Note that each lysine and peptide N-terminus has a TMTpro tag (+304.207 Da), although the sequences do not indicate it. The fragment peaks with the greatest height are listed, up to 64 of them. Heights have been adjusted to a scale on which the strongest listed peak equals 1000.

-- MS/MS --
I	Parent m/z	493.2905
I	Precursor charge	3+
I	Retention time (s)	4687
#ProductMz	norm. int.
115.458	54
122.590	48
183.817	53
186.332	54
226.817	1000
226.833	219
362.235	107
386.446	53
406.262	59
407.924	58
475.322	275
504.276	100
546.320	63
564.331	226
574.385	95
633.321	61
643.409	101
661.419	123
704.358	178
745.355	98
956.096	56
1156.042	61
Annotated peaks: y4 (504.276); y5 (633.321); y6 (704.358); b1 (362.235); b2 (475.322); b3 (574.385); b4 (661.419); b4-H2O (643.409)
Potential peptides:
1. GIVSIAELTDR (confidence 0.99)
Elemental formula: C58[13C]7H113N15[15N]2O21; Calculated mass: 1476.8472 Da; Precursor error: +1.6 ppm; Backbone bonds with an ion: 7 of 10; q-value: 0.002; Precursor neutral mass: 1476.850 Da; Residues the ladder does not order: L8-R11

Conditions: The peptides result from digestion with trypsin. Tandem mass spectra were obtained on Orbitrap Fusion Lumos.